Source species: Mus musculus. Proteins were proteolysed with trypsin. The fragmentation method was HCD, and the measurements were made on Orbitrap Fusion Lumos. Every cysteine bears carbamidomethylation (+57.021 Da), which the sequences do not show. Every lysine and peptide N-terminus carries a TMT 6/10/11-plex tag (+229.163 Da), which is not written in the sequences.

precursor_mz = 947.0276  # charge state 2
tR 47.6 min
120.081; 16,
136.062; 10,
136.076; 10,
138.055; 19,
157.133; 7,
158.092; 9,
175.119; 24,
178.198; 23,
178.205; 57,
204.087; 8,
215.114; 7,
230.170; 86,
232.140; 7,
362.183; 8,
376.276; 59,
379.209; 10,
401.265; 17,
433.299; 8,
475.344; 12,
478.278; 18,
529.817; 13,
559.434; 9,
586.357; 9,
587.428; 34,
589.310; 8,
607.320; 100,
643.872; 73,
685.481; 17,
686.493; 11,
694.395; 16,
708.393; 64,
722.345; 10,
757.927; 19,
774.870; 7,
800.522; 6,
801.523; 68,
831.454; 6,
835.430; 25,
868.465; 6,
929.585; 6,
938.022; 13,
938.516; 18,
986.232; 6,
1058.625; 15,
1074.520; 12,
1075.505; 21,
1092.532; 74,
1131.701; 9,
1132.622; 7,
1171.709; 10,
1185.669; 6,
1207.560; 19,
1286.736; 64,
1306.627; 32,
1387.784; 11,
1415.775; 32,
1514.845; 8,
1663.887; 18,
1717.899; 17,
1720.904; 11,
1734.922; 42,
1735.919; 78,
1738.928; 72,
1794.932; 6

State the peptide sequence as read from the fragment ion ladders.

Precursor record: m/z 947.0276 | charge 2+ | neutral mass 1892.041 Da.

With water plus a proton (19.018) as the starting point, the y ladder from the C-terminus reads:
y1 175.119: +156.101 = R
y2 232.140: +57.021 = G
y3 379.209: +147.069 = F
y4 478.278: +99.069 = V
y5 607.320: +129.042 = E
y6 722.345: +115.025 = D
y7 835.430: +113.085 = L/I
y9 1092.532: +257.102 = perhaps A + W, or C(+57.02) + P, or E + Q (order unknown)
y10 1207.560: +115.028 = D
y11 1306.627: +99.067 = V
The last y ion falls 586.42 short of MH+, which corresponds to K(+229.16) with the terminal +229.16

In the b series, reading runs from the N-terminus and begins at a proton (1.007):
b1 587.428: +586.421 = K(+229.16) with the terminal +229.16
b2 686.493: +99.065 = V
b3 801.523: +115.030 = D
b4 929.585: +128.062 = Q
b5 1058.625: +129.040 = E
b6 1171.709: +113.084 = L/I
b7 1286.736: +115.027 = D
b8 1415.775: +129.039 = E
b9 1514.845: +99.070 = V
The last b ion falls 360.19 short of MH+ minus water, which corresponds to a gap of unknown composition

It matches KVDQELDEVFGR, which is 1892.041 Da by calculation. The mass differences alone cannot distinguish L from I.

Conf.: 0.99
Labelled peaks:
| m/z | ion |
|---|---|
| 607.320 | y5 |
| 230.170 | tag ion |
| 1092.532 | y9 |
| 643.872 | b7^2+ |
| 801.523 | b3 |
| 1286.736 | b7 |
| 708.393 | b8^2+ |
| 587.428 | b1 |
| 1415.775 | b8 |
| 1306.627 | y11 |
| 835.430 | y7 |
| 175.119 | y1 |
| 1075.505 | y9-NH3 |
| 1207.560 | y10 |
| 757.927 | b9^2+ |
| 478.278 | y4 |
| 938.516 | parent-NH3^2+ |
| 120.081 | imm(F) |
| 1058.625 | b5 |
| 938.022 | parent-H2O^2+ |
| 1074.520 | y9-H2O |
| 686.493 | b2 |
| 1387.784 | a8 |
| 722.345 | y6 |
| 379.209 | y3 |
| 1171.709 | b6 |
| 559.434 | a1 |
| 586.357 | b6^2+ |
| 158.092 | y1-NH3 |
| 1514.845 | b9 |
| 589.310 | y5-H2O |
| 362.183 | y3-NH3 |
| 215.114 | y2-NH3 |
| 232.140 | y2 |
| 929.585 | b4 |
| 831.454 | b10^2+ |